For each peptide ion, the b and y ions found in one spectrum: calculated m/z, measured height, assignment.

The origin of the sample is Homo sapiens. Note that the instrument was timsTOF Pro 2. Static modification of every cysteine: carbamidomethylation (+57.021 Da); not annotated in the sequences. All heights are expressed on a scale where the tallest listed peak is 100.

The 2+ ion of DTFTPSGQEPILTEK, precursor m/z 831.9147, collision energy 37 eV
217.0819 21 b2
276.1554 45 y2
364.1503 49 b3
377.2031 15 y3
465.1980 100 b4
490.2871 24 y4
562.2507 8 b5
603.3712 18 y5
649.2828 40 b6
700.4240 4 y6
706.3043 22 b7
829.4666 20 y7
834.3629 16 b8
957.5251 4 y8
963.4054 32 b9
1014.5466 43 y9
1101.5786 22 y10
1173.5422 8 b11
1198.6313 93 y11
1286.6263 4 b12
1299.6791 17 y12
1387.6740 23 b13
1446.7474 15 y13
1516.7166 4 b14

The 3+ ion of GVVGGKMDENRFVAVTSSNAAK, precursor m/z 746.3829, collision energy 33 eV
289.1870 4 y3
370.2085 4 b5
474.2614 1 y10 2+
572.2824 7 b11 2+
577.2940 1 y6
645.8166 2 b12 2+
678.3417 3 y7
682.8677 5 y13 2+
695.3508 9 b13 2+
730.8694 4 b14 2+
744.3709 3 b8
747.3890 100 y14 2+
777.4101 4 y8
780.4036 6 b15 2+
804.9025 5 y15 2+
830.9274 5 b16 2+
848.4472 3 y9
870.4227 7 y16 2+
873.4135 5 b9
874.4434 4 b17 2+
917.9595 4 b18 2+
934.4702 3 y17 2+
962.9809 5 y18 2+
974.9809 3 b19 2+
991.4916 1 y19 2+
1010.4995 4 b20 2+
1041.0259 5 y20 2+
1046.0181 2 b21 2+
1290.6260 1 b12
1660.8475 3 b16

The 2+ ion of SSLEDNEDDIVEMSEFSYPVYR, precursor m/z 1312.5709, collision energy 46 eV
338.1823 80 y2
534.3035 96 y4
697.3668 35 y5
775.3104 12 b7
784.3988 55 y6
890.3374 13 b8
931.4672 100 y7
1005.3643 31 b9
1060.5098 48 y8
1118.4484 57 b10
1147.5419 15 y9
1217.5168 27 b11
1407.6249 46 y11
1477.5999 27 b13
1506.6934 35 y12

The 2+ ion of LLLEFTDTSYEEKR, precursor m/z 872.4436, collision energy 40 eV
227.1754 71 b2
303.2139 63 y2
340.2595 41 b3
432.2565 46 y3
469.3021 83 b4
561.2991 49 y4
616.3705 29 b5
717.4182 25 b6
724.3624 18 y5
811.3945 31 y6
832.4451 29 b7
912.4421 100 y7
933.4928 25 b8
1020.5248 22 b9
1027.4691 20 y8
1128.5167 41 y9
1275.5852 20 y10
1312.6307 37 b11
1404.6278 32 y11
1517.7118 21 y12

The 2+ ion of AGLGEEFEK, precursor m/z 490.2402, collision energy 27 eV
299.1714 8 b4
423.2238 12 y3
428.2140 12 b5
552.2664 20 y4
557.2566 9 b6
681.3090 13 y5
704.3250 4 b7
738.3304 100 y6
833.3676 11 b8
851.4146 15 y7
908.4360 15 y8

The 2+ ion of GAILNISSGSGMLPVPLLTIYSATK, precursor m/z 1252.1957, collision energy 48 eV
355.2340 10 b4
406.2296 63 y4
469.2769 65 b5
569.2930 44 y5
582.3610 40 b6
669.3930 100 b7
682.3770 24 y6
756.4250 34 b8
783.4247 80 y7
813.4465 51 b9
896.5088 52 y8
900.4785 61 b10
957.5000 36 b11
1088.5405 29 b12
1106.6456 41 y10
1201.6245 40 b13
1302.7667 99 y12
1397.7457 23 b15
1415.8508 11 y13

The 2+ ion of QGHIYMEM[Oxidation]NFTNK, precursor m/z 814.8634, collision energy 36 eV
261.1557 56 y2
323.1462 94 b3
436.2303 74 b4
509.2718 100 y4
599.2936 63 b5
730.3341 51 b6
770.3502 51 y6
859.3767 35 b7
899.3928 44 y7
1030.4332 58 y8
1120.4551 54 b9
1193.4966 29 y9
1267.5234 74 b10
1306.5806 11 y10
1368.5712 11 b11
1443.6395 54 y11

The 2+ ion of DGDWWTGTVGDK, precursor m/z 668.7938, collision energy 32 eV
262.1397 20 y2
288.0826 54 b3
319.1612 41 y3
418.2296 13 y4
474.1619 28 b4
519.2773 23 y5
576.2988 58 y6
660.2413 27 b5
677.3464 84 y7
761.2889 31 b6
818.3104 22 b7
863.4258 100 y8
919.3581 8 b8
1049.5051 8 y9
1164.5320 10 y10

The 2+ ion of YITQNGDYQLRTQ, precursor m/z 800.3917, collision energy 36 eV
248.1241 45 y2
277.1547 29 b2
378.2024 52 b3
404.2252 100 y3
506.2609 19 b4
517.3093 67 y4
620.3038 55 b5
645.3679 80 y5
677.3253 7 b6
792.3522 52 b7
808.4312 39 y6
923.4581 23 y7
955.4156 17 b8
980.4796 27 y8
1083.4741 28 b9
1094.5225 100 y9
1196.5582 16 b10
1222.5811 30 y10
1323.6288 19 y11
1352.6593 55 b11
1453.7070 7 b12

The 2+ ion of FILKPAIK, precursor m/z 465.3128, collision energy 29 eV
260.1969 5 y2
261.1598 8 b2
331.2340 6 y3
374.2438 4 b3
428.2867 45 y4
502.3388 6 b4
556.3817 23 y5
599.3915 3 b5
669.4658 100 y6
670.4286 8 b6
782.5499 15 y7
783.5127 8 b7

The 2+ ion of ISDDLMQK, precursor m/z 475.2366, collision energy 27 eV
201.1234 3 b2
275.1714 3 y2
316.1503 1 b3
406.2119 7 y3
431.1772 5 b4
519.2960 10 y4
544.2613 1 b5
634.3229 16 y5
675.3018 1 b6
749.3498 32 y6
803.3604 1 b7
836.3818 100 y7